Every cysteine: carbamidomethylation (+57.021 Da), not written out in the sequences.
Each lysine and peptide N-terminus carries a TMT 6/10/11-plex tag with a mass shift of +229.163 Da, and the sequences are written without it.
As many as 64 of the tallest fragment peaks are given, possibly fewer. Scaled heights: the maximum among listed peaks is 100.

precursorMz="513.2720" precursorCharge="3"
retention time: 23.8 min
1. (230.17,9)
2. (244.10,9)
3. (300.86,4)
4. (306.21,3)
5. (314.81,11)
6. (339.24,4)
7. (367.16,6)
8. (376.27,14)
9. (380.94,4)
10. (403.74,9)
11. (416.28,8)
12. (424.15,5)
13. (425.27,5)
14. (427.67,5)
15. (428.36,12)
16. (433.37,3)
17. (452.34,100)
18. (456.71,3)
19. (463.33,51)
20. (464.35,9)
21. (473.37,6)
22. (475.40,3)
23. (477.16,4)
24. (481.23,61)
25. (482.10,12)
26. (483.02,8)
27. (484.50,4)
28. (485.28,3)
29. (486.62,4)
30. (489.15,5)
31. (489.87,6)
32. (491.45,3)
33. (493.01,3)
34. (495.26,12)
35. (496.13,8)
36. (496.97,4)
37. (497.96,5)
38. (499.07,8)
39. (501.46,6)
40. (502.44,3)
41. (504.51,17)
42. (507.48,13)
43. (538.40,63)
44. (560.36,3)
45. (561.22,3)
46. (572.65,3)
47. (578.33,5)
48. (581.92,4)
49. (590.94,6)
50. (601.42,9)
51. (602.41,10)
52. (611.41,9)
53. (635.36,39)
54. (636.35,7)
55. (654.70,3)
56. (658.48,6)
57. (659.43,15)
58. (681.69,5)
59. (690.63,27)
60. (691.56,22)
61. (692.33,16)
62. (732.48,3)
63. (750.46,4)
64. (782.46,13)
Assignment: RIECDGDSK
Confidence: 0.99
Explained intensity: 52% | Bond coverage: 6 of 8 | Measured neutral mass: 1536.794 Da | Order not shown by the fragments: R1-E3
Peak assignments:
1. (230.17,9) (none)
2. (244.10,9) (none)
3. (300.86,4) (none)
4. (306.21,3) (none)
5. (314.81,11) (b3^2+)
6. (339.24,4) (none)
7. (367.16,6) (none)
8. (376.27,14) (y1)
9. (380.94,4) (none)
10. (403.74,9) (none)
11. (416.28,8) (none)
12. (424.15,5) (none)
13. (425.27,5) (none)
14. (427.67,5) (none)
15. (428.36,12) (none)
16. (433.37,3) (none)
17. (452.34,100) (b5^2+)
18. (456.71,3) (none)
19. (463.33,51) (y2)
20. (464.35,9) (y2 isotope)
21. (473.37,6) (none)
22. (475.40,3) (none)
23. (477.16,4) (none)
24. (481.23,61) (b6^2+)
25. (482.10,12) (none)
26. (483.02,8) (none)
27. (484.50,4) (none)
28. (485.28,3) (none)
29. (486.62,4) (none)
30. (489.15,5) (none)
31. (489.87,6) (none)
32. (491.45,3) (none)
33. (493.01,3) (none)
34. (495.26,12) (none)
35. (496.13,8) (none)
36. (496.97,4) (none)
37. (497.96,5) (none)
38. (499.07,8) (none)
39. (501.46,6) (none)
40. (502.44,3) (none)
41. (504.51,17) (none)
42. (507.48,13) (parent-18^3+)
43. (538.40,63) (b7^2+)
44. (560.36,3) (y3-18)
45. (561.22,3) (none)
46. (572.65,3) (none)
47. (578.33,5) (y3)
48. (581.92,4) (none)
49. (590.94,6) (none)
50. (601.42,9) (none)
51. (602.41,10) (none)
52. (611.41,9) (b3-17)
53. (635.36,39) (y4)
54. (636.35,7) (y4 isotope)
55. (654.70,3) (none)
56. (658.48,6) (none)
57. (659.43,15) (none)
58. (681.69,5) (none)
59. (690.63,27) (none)
60. (691.56,22) (none)
61. (692.33,16) (none)
62. (732.48,3) (none)
63. (750.46,4) (y5)
64. (782.46,13) (none)

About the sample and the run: Sample species: Mus musculus. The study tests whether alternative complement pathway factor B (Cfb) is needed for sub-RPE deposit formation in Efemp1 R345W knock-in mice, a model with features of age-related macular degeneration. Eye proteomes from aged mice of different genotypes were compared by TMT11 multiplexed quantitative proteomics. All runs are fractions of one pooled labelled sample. The peptides result from digestion with trypsin. The mass spectrometer used was Orbitrap Fusion Lumos, with CID as the fragmentation method. MS2 resolution: low (0.5 m/z tolerance).